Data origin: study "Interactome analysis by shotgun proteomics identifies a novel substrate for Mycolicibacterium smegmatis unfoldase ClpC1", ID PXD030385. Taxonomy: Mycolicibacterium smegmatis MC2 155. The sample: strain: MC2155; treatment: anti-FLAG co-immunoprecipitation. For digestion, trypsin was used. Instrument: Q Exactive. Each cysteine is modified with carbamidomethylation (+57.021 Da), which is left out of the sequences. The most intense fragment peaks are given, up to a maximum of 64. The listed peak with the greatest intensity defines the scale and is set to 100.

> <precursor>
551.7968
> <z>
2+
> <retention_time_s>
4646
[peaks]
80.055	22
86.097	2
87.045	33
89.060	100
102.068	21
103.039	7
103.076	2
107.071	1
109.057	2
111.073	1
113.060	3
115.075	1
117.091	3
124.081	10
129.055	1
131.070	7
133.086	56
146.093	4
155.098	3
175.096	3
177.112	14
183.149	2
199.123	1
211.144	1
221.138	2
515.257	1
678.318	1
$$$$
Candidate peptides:
* LTPLYPNER 0.90
Elemental formula: C50H79N13O15 | Error: -2.5 ppm | Explained intensity: 2% | Bonds covered: 2 of 8 | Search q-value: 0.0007 | Protein match: Transcription termination factor Rho (rho, I7G6F1) | Species: Mycolicibacterium smegmatis | Observed mass: 1101.579 Da
Fragment matches: 86.097 immonium L/I; 515.257 y_4; 678.318 y_5